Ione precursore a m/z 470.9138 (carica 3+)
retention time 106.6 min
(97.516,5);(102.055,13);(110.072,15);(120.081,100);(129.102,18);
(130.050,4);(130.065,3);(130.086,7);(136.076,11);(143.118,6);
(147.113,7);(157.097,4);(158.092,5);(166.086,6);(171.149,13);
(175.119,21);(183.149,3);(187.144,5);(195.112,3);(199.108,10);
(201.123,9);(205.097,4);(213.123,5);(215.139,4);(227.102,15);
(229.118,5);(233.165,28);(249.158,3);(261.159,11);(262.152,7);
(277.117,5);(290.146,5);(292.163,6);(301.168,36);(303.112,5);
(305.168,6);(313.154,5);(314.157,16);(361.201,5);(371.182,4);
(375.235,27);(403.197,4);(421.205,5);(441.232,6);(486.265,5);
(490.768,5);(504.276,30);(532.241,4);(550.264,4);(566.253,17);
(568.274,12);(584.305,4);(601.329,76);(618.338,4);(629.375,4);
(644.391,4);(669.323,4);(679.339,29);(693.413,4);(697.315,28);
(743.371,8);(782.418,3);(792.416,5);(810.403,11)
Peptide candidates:
1. KYEFELPELSR [secure]
Modifications: none; Error: +0.3 ppm; Explained intensity: 60%; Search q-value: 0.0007; Cleavage: one end was not made by the enzyme
Explained peaks:
(97.516,5) none;(102.055,13) imm. E;(110.072,15) none;(120.081,100) imm. F;(129.102,18) none;
(130.050,4) none;(130.065,3) none;(130.086,7) none;(136.076,11) imm. Y;(143.118,6) none;
(147.113,7) none;(157.097,4) none;(158.092,5) y1-NH3;(166.086,6) none;(171.149,13) none;
(175.119,21) y1;(183.149,3) none;(187.144,5) none;(195.112,3) none;(199.108,10) int. PE-CO;
(201.123,9) int. LS;(205.097,4) none;(213.123,5) none;(215.139,4) none;(227.102,15) int. PE;
(229.118,5) none;(233.165,28) none;(249.158,3) none;(261.159,11) none;(262.152,7) y2;
(277.117,5) int. EF;(290.146,5) none;(292.163,6) b2;(301.168,36) y5^2;(303.112,5) none;
(305.168,6) none;(313.154,5) none;(314.157,16) none;(361.201,5) none;(371.182,4) none;
(375.235,27) y3;(403.197,4) b3-H2O;(421.205,5) b3;(441.232,6) none;(486.265,5) y4-H2O;
(490.768,5) none;(504.276,30) y4;(532.241,4) none;(550.264,4) b4-H2O;(566.253,17) none;
(568.274,12) b4;(584.305,4) y5-NH3;(601.329,76) y5;(618.338,4) none;(629.375,4) none;
(644.391,4) none;(669.323,4) a5;(679.339,29) none;(693.413,4) none;(697.315,28) b5;
(743.371,8) none;(782.418,3) none;(792.416,5) none;(810.403,11) b6

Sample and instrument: Sample species: Arabidopsis thaliana. Sample details: material: seedlings; time: 8 days growth, 6 h biotin labelling; medium: liquid medium; extract: streptavidin-purified biotinylated proteins, on-bead trypsin digest. Protease for the digest: trypsin. Analysis was carried out on Q Exactive Plus.